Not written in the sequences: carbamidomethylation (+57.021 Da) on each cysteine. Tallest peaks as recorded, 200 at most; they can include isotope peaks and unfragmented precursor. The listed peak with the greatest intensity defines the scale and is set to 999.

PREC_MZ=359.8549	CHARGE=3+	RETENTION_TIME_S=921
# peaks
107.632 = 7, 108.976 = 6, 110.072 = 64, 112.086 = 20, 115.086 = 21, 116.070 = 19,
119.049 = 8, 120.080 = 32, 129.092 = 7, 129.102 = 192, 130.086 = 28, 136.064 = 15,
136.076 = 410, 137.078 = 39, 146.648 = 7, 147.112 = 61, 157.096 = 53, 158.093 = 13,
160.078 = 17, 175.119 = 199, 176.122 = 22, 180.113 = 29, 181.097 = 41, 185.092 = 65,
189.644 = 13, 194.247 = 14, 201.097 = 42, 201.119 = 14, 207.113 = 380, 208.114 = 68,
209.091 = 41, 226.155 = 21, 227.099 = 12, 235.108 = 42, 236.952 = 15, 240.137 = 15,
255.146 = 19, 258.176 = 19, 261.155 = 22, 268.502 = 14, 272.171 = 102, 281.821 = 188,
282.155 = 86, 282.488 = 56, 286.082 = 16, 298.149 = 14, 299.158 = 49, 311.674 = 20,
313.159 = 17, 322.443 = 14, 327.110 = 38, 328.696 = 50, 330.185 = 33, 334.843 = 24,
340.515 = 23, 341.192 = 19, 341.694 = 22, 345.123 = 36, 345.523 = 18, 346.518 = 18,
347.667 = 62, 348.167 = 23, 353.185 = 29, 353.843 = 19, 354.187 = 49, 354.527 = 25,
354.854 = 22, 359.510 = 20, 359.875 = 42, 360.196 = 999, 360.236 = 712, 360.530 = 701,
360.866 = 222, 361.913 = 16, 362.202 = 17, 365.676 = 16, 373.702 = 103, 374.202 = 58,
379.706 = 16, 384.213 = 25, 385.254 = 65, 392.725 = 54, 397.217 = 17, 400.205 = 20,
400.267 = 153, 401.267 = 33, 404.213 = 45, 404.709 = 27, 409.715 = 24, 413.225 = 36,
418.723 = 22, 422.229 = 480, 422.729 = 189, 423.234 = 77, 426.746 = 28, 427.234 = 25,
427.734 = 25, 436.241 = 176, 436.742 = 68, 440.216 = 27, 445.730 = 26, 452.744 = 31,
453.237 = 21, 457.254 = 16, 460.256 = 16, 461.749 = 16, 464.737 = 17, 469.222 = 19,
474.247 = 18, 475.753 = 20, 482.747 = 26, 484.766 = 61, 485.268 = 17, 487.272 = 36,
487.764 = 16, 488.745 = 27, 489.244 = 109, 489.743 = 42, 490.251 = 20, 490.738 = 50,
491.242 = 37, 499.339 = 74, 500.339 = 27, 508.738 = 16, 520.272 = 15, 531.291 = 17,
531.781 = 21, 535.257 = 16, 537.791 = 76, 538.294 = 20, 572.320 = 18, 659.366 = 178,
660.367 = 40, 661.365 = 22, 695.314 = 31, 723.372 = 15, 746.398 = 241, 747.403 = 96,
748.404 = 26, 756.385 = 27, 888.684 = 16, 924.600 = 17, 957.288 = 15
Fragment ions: 175.119 y1; 400.267 y3; 499.339 y4; 659.366 y5; 330.185 y5 2+; 746.398 y6; 373.702 y6 2+; 422.229 y7 2+; 281.821 y7 3+; 235.108 b2; 158.093 y1-NH3; 413.225 y7-H2O 2+; 207.113 a2; 157.096 PS-CO internal; 185.092 PS internal; 226.155 PK internal; 327.110 PSC-H2O internal; 345.123 PSC internal; 112.086 imm. R-NH3; 136.076 imm. Y; 137.078 imm. Y 13C; 176.122 y1 13C; 208.114 a2 13C; 282.155 y7 3+ 13C; 282.488 y7 3+ 13C2; 374.202 y6 2+ 13C; 401.267 y3 13C; 422.729 y7 2+ 13C; 423.234 y7 2+ 13C2; 500.339 y4 13C; 660.367 y5 13C; 661.365 y5 13C2; 747.403 y6 13C; 748.404 y6 13C2
Peptide candidates: {"AYPSCVPKR": 0.95}
Mods: only the fixed ones
Formula: C47H76N14O13S
Calculated mass: 1076.5437 Da
Precursor error: -0.8 ppm
Order not fixed by the main ion series: A1-Y2, P7-K8

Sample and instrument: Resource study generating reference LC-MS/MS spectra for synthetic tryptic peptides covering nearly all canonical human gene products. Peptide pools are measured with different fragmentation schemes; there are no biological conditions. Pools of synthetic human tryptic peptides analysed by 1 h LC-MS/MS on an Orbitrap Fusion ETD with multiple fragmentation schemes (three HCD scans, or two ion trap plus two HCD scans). Conditions of this sample: run type: standard. Acquired with HCD fragmentation. The peptides are synthetic standards.